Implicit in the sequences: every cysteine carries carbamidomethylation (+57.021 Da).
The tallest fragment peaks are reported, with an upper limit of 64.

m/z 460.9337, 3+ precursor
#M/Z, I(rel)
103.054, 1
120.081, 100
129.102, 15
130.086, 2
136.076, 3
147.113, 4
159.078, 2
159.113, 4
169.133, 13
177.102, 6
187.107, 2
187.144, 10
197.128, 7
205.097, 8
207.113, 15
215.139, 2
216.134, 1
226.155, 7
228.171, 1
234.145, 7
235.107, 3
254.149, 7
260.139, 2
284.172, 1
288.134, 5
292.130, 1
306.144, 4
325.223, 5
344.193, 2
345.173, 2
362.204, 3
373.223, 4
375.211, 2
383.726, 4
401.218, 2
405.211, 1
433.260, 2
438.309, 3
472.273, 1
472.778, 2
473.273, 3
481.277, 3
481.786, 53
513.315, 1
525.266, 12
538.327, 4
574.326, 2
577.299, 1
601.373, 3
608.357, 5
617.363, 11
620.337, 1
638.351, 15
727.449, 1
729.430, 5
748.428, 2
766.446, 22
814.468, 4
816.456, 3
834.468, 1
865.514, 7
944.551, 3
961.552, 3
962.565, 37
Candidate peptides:
  FGTIPVKLYQSK: 0.99
PTMs: none
Monoisotopic mass: 1379.7813 Da
Precursor error: -1.5 ppm
Matched intensity: 86%
Cleavages seen: 11 of 11
Annotated peaks: immonium F (120.081), y1-18 (129.102), y1-17 (130.086), immonium Y (136.076), y1 (147.113), int. GT (159.078), int. PV-28 (169.133), a2 (177.102), int. TI-28 (187.144), int. PV (197.128), b2 (205.097), int. TI (215.139), y2-18 (216.134), int. VK (228.171), y2 (234.145), b3-18 (288.134), int. YQ (292.130), b3 (306.144), int. PVK (325.223), y3-18 (344.193), y3-17 (345.173), y3 (362.204), y6-17^2 (375.211), y6^2 (383.726), b4-18 (401.218), int. LYQ (405.211), y7^2 (433.260), int. IPVK (438.309), y8-18^2 (472.778), y8-17^2 (473.273), y8^2 (481.786), y4 (525.266), y9^2 (538.327), b10^2 (574.326), int. PVKLY (601.373), y11-18^2 (608.357), y11^2 (617.363), y5-18 (620.337), y5 (638.351), int. PVKLYQ (729.430), y6-18 (748.428), y6 (766.446), y7 (865.514), y8-18 (944.551), y8 (962.565)

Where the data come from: Fragmentation used: HCD. The sample consists of synthetic peptides.